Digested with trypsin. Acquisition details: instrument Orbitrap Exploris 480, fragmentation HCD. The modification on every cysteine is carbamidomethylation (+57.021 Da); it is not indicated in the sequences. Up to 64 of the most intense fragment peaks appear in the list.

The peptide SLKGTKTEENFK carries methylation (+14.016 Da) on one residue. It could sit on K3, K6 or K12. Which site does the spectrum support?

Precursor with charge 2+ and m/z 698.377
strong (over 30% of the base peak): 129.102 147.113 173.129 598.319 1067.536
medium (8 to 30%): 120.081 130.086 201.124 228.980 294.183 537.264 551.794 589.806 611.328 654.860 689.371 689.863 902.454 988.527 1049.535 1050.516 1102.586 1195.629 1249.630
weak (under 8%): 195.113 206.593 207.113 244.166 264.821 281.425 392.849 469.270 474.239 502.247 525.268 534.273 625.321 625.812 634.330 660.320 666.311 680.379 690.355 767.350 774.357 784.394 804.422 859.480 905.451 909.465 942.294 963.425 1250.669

The site is K6, and the peptide is written SLKGTK(+14.02)TEENFK. y9(2+) at 534.273, y7 at 909.465 and y9 at 1067.536: consistent with K6, not with K3. K6, not K12, is consistent with y1 at 147.113, y2 at 294.183 and b10 at 1102.586.

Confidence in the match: 0.90
Fragment assignments: immonium F at 120.08 | y1-18 at 129.10 | y1-17 at 130.09 | y1 at 147.11 | a2 at 173.13 | b2 at 201.12 | internal-TK(+14.02) at 244.17 | y2 at 294.18 | b5-18 at 469.27 | internal-K(+14.02)TEE at 502.25 | y9-18(2+) at 525.27 | y9(2+) at 534.27 | y4 at 537.26 | b10(2+) at 551.79 | y10-17(2+) at 589.81 | y10(2+) at 598.32 | b11(2+) at 625.32 | y11(2+) at 654.86 | y5 at 666.31 | p-18(2+) at 689.37 | p-17(2+) at 689.86 | y6 at 767.35 | b8 at 859.48 | y7 at 909.47 | b9 at 988.53 | y9-18 at 1049.54 | y9-17 at 1050.52 | y9 at 1067.54 | b10 at 1102.59 | y10 at 1195.63 | b11 at 1249.63